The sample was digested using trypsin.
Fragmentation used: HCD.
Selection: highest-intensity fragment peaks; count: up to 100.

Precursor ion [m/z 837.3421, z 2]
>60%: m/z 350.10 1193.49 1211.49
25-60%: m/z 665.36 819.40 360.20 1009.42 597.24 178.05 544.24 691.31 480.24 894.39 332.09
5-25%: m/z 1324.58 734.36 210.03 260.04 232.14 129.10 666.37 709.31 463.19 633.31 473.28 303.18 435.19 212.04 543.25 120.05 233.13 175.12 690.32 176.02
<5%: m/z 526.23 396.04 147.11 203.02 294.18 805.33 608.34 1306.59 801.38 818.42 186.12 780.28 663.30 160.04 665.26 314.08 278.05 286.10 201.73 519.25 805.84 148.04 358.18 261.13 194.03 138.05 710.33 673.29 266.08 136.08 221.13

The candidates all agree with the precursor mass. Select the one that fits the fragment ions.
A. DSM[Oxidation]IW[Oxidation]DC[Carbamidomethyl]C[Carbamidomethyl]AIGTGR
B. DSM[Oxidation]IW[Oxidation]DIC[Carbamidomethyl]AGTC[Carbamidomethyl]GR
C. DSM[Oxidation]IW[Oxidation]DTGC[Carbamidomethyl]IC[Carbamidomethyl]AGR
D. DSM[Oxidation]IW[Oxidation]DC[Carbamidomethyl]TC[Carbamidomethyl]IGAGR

The answer is D, DSM[Oxidation]IW[Oxidation]DC[Carbamidomethyl]TC[Carbamidomethyl]IGAGR. b and y ions with a match: 11 for A, 10 for B, 11 for C and 15 for D.

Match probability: 90%
Explained peaks: {"175.12": "y1", "232.14": "y2", "303.18": "y3", "360.20": "y4", "473.28": "y5", "633.31": "y6", "734.36": "y7", "894.39": "y8", "1009.42": "y9", "1211.49": "y10", "1324.58": "y11", "350.10": "b3", "463.19": "b4", "665.26": "b5", "780.28": "b6", "1193.49": "y10-H2O", "597.24": "y10-H2O^2", "1306.59": "y11-H2O", "286.10": "b3-CH4SO", "332.09": "b3-H2O", "435.19": "a4", "233.13": "int(M[Oxidation]I-CO)", "261.13": "int(M[Oxidation]I)"}